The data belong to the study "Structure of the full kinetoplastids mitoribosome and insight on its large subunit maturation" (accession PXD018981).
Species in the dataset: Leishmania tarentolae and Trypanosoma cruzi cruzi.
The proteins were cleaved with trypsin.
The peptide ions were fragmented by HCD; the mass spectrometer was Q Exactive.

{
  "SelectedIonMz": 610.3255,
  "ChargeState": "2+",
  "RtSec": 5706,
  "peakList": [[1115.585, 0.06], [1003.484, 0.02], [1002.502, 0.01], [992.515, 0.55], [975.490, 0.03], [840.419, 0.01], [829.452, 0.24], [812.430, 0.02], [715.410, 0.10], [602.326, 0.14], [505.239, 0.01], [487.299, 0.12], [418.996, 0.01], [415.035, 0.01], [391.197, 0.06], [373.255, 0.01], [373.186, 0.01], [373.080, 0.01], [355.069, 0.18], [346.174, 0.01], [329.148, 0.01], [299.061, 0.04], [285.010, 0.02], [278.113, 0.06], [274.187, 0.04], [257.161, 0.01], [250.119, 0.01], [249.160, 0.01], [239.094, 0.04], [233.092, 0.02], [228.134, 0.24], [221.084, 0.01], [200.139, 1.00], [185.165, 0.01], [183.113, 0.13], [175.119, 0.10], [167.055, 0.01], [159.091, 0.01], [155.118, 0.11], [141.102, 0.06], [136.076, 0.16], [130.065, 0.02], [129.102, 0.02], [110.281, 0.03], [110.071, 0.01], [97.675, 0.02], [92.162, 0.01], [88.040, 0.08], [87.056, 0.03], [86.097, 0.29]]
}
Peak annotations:
* 175.119 = y1
* 274.187 = y2
* 373.255 = y3
* 487.299 = y4
* 602.326 = y5
* 715.410 = y6
* 829.452 = y7
* 992.515 = y8
* 228.134 = b2
* 391.197 = b3
* 505.239 = b4
* 257.161 = y2-NH3
* 812.430 = y7-NH3
* 975.490 = y8-NH3
* 373.186 = b3-H2O
* 87.056 = a1
* 200.139 = a2
* 250.119 = internal YN-CO
* 278.113 = internal YN
* 329.148 = internal DNV
* 86.097 = immonium L/I
* 88.040 = immonium D
* 136.076 = immonium Y
Proposed peptide: NIYNIDNVVR
Match confidence: very strong, 99%
Modifications: none
Mass error: +0.6 ppm
Matched intensity: 78%
Bond coverage: 8 of 9
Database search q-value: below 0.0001
Taxon: Leishmania tarentolae
Measured neutral mass: 1218.636 Da
Residues the ladder does not order: N1-I2